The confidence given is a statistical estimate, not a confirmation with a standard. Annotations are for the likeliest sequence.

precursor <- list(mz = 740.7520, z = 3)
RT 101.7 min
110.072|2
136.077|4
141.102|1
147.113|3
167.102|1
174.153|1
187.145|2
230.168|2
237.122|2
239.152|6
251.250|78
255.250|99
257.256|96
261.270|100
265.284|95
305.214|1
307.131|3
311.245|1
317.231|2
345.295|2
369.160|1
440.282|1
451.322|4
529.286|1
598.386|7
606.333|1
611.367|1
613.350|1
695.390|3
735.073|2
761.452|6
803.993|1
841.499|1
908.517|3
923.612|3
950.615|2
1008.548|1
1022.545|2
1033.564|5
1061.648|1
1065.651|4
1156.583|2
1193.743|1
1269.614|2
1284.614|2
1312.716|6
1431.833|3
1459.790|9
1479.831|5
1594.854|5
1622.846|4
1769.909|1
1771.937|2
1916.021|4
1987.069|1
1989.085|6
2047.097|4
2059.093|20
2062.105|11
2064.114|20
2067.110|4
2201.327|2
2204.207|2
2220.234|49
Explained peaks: y1 = 451.322, y2 = 598.386, y3 = 761.452, y4 = 908.517, y7 = 1269.614, b4 = 1065.651, b5++ = 613.350, b6 = 1312.716, b7 = 1459.790, b8 = 1622.846, b9 = 1769.909, a3 = 923.612, a8 = 1594.854, p-NH3+++ = 735.073, p = 2220.234, immonium Y = 136.077, cleaved tag = 305.214
Call: [TMTpro]-DK[TMTpro]VNC[Carbamidomethyl]SFYFK[TMTpro] [very likely]
PTMs: a TMTpro tag on the N-terminus, a TMTpro tag on K2, carbamidomethylation on C5 and a TMTpro tag on K10
Elemental formula: C84[13C]21H161N17[15N]6O26S
Precursor mass error: +5.0 ppm
Intensity explained: 15%
Cleavages seen: 7 of 9
Observed mass: 2219.234 Da
Residues the ladder does not order: D1-V3

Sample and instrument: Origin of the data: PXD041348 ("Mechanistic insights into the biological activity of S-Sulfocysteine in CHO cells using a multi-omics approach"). The sample material stems from Cricetulus griseus. The protease used was trypsin. Measured on timsTOF Pro.